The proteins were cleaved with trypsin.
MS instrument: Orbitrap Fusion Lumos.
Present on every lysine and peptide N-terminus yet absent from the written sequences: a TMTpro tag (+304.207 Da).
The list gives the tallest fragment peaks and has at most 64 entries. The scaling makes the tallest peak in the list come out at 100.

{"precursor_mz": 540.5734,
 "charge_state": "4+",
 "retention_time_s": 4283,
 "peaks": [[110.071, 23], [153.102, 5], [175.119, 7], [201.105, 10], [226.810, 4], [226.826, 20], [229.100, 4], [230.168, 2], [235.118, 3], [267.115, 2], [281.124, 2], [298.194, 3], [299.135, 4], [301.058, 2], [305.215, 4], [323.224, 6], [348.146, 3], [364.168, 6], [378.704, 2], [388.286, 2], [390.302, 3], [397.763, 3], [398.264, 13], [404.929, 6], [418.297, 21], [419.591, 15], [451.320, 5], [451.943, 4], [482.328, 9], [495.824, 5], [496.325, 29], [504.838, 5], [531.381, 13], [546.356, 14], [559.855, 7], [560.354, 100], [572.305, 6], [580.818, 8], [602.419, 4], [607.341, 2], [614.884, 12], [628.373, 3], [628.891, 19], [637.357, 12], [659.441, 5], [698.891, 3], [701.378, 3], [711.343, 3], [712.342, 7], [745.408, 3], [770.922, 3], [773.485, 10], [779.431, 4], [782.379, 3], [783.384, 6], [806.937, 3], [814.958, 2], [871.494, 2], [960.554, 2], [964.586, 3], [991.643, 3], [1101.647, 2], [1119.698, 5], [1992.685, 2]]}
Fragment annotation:
418.297  b1
531.381  b2
637.357  y10(2+)
773.485  b5
580.818  y9(2+)
175.119  y1
572.305  y9-17(2+)
659.441  b4
602.419  b3
305.215  tag ion
779.431  y13(2+)
770.922  y13-17(2+)
390.302  a1
814.958  y14(2+)
871.494  y15(2+)
Ranking: {"IIAGNIINFSREPVRR": "confident"}
PTMs: only the fixed ones
Error: -0.7 ppm
Share of listed intensity explained: 21%
Measured neutral mass: 2158.264 Da
Residues the ladder does not order: N8-R15